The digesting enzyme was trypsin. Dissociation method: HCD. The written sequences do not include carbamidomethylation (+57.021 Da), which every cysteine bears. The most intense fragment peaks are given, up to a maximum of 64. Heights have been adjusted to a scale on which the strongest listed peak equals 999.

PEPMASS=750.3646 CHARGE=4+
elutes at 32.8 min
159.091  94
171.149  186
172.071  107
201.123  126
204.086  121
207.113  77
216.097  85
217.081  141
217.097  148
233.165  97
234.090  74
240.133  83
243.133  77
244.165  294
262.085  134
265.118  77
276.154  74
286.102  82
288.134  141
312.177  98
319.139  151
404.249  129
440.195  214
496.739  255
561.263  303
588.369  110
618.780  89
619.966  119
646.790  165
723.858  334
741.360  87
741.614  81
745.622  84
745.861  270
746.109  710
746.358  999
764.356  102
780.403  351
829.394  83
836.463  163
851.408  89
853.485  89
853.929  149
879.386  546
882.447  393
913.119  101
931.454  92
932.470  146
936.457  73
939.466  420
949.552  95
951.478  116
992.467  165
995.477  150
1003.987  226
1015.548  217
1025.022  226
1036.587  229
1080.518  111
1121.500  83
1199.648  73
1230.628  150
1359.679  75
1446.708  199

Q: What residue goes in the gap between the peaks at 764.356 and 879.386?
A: The peaks are 115.030 apart, matching aspartate (D) with residue mass 115.027.

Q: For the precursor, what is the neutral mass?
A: 2997.429 Da, from (m/z − 1.00728) × 4.

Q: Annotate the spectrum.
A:
276.154 → y2 +EK
404.249 → y3 +K
588.369 → y5 +AL
1015.548 → y8 +YTY
1230.628 → y10 +SQ
1359.679 → y11 +E
1446.708 → y12 +S
723.858 → y12(2+)
780.403 → y13(2+) +I
853.929 → y14(2+) +F
882.447 → y15(2+) +G
939.466 → y16(2+) +N
1003.987 → y17(2+) +E
913.119 → y24(3+)
262.085 → b2 +TC
764.356 → b7
879.386 → b8 +D
440.195 → b8(2+)
992.467 → b9 +I
496.739 → b9(2+)
1121.500 → b10 +E
561.263 → b10(2+)
646.790 → b12(2+) +NG
995.477 → y17-NH3(2+)
746.358 → b7-H2O
234.090 → a2
745.861 → precursor-H2O(4+)
746.109 → precursor-NH3(4+)
172.071 → int(NG)
201.123 → int(SI)
216.097 → int(SQ)
217.081 → int(SE)
243.133 → int(IE)
265.118 → int(YT)
319.139 → int(NGF)

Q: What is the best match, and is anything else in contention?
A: TCSKSSIDIENGFISESQYTYALKEK (prob. 99%)

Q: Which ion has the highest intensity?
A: That's b7-H2O at m/z 746.358, in other words the first 7 residues (TCSKSSI), charge 1+ after loss of water.

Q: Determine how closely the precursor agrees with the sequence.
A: The error is +0.5 ppm relative to the theoretical m/z of 750.3642.